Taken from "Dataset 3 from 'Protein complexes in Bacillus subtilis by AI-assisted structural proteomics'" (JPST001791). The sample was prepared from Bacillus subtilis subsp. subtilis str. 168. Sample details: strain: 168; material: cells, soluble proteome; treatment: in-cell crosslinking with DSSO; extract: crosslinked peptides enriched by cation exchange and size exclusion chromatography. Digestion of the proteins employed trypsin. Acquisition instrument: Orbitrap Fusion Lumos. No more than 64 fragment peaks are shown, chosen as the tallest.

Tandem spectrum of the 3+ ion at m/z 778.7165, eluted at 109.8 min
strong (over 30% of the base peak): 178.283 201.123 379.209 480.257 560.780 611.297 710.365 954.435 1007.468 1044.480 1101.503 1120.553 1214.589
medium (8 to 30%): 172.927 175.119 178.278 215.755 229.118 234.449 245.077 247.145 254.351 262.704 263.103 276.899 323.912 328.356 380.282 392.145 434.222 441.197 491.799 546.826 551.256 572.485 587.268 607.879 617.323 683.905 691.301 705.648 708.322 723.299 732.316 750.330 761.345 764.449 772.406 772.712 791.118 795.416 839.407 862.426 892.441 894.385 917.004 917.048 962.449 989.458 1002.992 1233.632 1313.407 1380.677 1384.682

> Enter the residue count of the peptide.
It contains 20 residues.

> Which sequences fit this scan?
DITEQYGSLLIFDEVMTGFR
P(correct): 0.99

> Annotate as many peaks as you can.
611.297 y5+; 1101.503 y9+; 954.435 y8+; 379.209 y3+; 480.257 y4+; 710.365 y6+; 201.123 a2+; 1214.589 y10+; 1120.553 b10+; 1007.468 b9+; 989.458 b9-H2O+; 839.407 y7+; 1233.632 b11+; 750.330 b6+; 392.145 internal FDE; 229.118 b2+; 175.119 y1+; 441.197 b4-H2O+; 263.103 internal FD; 1002.992 y17++; 894.385 b8+; 587.268 b5+; 772.712 precursor-H2O+++; 732.316 b6-H2O+; 551.256 y9++; 245.077 internal DE

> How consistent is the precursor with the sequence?
We calculate m/z 778.7156, so the error is +1.2 ppm.

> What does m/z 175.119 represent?
m/z 175.119 is due to y1+, that is, the last residue (R), charge 1+.

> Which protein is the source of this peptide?
Glutamate-1-semialdehyde 2,1-aminomutase (hemL, P30949), residues 228 to 247.

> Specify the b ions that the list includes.
b2, b5, b6, b8, b9, b10 and b11.